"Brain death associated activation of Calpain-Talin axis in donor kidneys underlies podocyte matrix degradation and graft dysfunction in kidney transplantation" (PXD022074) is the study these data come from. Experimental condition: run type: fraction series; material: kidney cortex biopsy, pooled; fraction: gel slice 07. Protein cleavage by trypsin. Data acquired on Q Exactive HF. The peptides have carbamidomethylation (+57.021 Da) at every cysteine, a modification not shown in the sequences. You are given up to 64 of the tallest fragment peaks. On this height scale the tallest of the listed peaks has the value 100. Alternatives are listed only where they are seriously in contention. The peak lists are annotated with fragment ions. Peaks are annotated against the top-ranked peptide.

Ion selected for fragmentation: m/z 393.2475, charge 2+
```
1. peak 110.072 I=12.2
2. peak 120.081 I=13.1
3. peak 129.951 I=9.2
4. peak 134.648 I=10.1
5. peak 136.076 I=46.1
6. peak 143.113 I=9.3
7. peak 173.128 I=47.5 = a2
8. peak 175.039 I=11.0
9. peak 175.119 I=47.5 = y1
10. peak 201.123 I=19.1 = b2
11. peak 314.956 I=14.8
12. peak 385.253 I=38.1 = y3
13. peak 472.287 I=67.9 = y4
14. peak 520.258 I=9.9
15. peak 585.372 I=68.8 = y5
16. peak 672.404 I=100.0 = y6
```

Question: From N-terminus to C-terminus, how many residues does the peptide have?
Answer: Residues: 7.

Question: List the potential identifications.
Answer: LSLSPLR
How sure: 99%
Other contenders: none found

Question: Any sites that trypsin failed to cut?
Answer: None present.

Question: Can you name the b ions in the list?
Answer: b2.

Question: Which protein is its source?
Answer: Microtubule-associated protein 1S (MAP1S, Q66K74), residues 654 to 660.

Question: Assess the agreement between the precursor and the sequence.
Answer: The expected m/z is 393.2476, making the error -0.3 ppm.